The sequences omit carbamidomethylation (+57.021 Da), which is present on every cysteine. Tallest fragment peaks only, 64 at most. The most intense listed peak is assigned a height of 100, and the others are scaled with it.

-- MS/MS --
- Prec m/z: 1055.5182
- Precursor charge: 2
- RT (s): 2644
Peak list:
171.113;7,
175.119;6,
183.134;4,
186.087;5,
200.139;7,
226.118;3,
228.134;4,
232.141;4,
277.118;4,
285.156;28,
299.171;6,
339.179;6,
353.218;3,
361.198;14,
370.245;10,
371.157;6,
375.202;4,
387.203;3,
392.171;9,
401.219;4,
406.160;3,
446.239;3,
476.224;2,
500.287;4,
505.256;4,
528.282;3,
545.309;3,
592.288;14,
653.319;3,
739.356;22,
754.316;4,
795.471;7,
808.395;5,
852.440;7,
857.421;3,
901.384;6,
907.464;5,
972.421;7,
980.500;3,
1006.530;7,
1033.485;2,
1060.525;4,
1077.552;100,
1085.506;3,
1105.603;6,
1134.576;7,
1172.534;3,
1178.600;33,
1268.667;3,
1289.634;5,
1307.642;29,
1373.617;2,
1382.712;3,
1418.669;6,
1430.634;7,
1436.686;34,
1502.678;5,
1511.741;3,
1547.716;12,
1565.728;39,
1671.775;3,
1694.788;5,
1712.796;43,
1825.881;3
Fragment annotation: 175.119 is y1 +R, 232.141 is y2 +G, 392.171 is y3 +C, 505.256 is y4 +L, 592.288 is y5 +S, 739.356 is y6 +F, 852.440 is y7 +I, 980.500 is y8 +Q, 1077.552 is y9 +P, 1178.600 is y10 +T, 1307.642 is y11 +E, 1436.686 is y12 +E, 1565.728 is y13 +E, 1712.796 is y14 +F, 1825.881 is y15 +I, 171.113 is b2 +VA, 285.156 is b3 +N, 545.309 is b5 +IF, 1033.485 is b9, 1060.525 is y9-NH3, 1289.634 is y11-H2O, 1418.669 is y12-H2O, 1547.716 is y13-H2O, 1694.788 is y14-H2O, 528.282 is b5-NH3, 186.087 is internal AN, 200.139 is internal NI-CO, 228.134 is internal NI, 277.118 is internal FE, 299.171 is internal ANI, 375.202 is internal NIF, 406.160 is internal FEE, 446.239 is internal ANIF
Likeliest peptide: VANIFEEETPQIFSLCGR [low, 50%] / VANLFEEETPQIFSLCGR [low, 50%]
Mass alone cannot separate the I and L versions.
Further peaks fit a co-eluting peptide: GAPSSFATGLEASPASDIAGGGSSLAFYDDWR (3+, m/z 1054.16): 226.118 is b3, 361.198 is y2, 476.224 is y3, 754.316 is y5, 901.384 is y6, 972.421 is y7, 1085.506 is y8, 1172.534 is y9, 1373.617 is y12, 1430.634 is y13

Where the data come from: Sample conditions: organism: Physcomitrella patens. The protease here was trypsin. The mass spectrometer used for acquisition was Q Exactive.